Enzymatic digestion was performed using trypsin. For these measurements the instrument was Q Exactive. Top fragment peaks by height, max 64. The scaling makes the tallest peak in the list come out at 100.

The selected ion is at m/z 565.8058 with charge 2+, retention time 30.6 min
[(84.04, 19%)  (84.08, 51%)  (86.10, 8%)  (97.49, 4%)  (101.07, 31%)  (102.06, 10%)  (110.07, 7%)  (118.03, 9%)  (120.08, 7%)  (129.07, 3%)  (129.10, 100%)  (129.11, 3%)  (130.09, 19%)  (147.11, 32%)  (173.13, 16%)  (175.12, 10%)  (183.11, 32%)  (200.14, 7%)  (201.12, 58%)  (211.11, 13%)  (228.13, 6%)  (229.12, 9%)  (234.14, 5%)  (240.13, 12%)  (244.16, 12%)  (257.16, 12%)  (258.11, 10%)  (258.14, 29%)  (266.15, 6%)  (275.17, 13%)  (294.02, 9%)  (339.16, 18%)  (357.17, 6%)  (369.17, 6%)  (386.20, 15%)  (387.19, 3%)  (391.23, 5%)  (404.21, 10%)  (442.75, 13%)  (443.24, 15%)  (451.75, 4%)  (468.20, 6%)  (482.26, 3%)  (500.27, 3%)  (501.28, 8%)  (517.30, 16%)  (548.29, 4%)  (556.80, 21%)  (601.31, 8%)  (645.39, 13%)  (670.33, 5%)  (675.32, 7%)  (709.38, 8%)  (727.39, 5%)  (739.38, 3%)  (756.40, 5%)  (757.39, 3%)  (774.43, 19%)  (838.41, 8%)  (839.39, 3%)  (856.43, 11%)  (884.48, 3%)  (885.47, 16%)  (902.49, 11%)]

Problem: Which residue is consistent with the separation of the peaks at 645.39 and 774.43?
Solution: Delta = 129.04; match: glutamate (E) (residue mass 129.04).

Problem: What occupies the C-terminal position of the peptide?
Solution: Lysine, K.

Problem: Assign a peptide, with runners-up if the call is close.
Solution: EVQEKIEQK
Estimated probability: 99%
Next best: n/a

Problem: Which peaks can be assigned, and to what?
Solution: 147.11 y(1) | 275.17 y(2) | 404.21 y(3) | 517.30 y(4) | 645.39 y(5) | 774.43 y(6) | 902.49 y(7) | 451.75 y(7)^2+ | 501.28 y(8)^2+ | 229.12 b(2) | 357.17 b(3) | 727.39 b(6) | 856.43 b(7) | 129.10 y(1)-H2O | 130.09 y(1)-NH3 | 257.16 y(2)-H2O | 258.14 y(2)-NH3 | 386.20 y(3)-H2O | 387.19 y(3)-NH3 | 500.27 y(4)-NH3 | 884.48 y(7)-H2O | 885.47 y(7)-NH3 | 442.75 y(7)-H2O^2+ | 443.24 y(7)-NH3^2+ | 211.11 b(2)-H2O | 339.16 b(3)-H2O | 468.20 b(4)-H2O | 709.38 b(6)-H2O | 838.41 b(7)-H2O | 102.06 a(1) | 201.12 a(2) | 556.80 p-H2O^2+ | 200.14 int. VQ-CO | 228.13 int. VQ | 258.11 int. QE | 84.04 immonium E-H2O | 84.08 immonium K-NH3 | 86.10 immonium L/I | 101.07 immonium Q

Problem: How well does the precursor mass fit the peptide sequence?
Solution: A theoretical m/z of 565.8062 puts the error at -0.8 ppm.